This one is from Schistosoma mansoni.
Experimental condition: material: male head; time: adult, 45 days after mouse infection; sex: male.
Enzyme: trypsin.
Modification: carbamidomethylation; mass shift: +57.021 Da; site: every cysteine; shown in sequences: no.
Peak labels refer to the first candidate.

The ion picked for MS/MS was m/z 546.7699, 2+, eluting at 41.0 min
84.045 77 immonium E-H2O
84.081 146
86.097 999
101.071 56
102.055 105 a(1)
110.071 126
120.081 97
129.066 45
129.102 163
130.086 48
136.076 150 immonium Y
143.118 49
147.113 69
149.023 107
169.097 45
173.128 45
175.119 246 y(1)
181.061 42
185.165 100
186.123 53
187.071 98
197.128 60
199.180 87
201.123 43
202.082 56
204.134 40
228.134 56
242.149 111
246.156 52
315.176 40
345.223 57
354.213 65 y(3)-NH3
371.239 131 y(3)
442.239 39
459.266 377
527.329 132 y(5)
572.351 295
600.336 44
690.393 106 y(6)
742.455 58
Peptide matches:
#1 ESGEYGVPVR | 90%
Formula: C47H73N13O17; Monoisotopic mass: 1091.5247 Da; Precursor mass error: +0.5 ppm; Intensity explained: 21%; Cleavages seen: 4 of 9; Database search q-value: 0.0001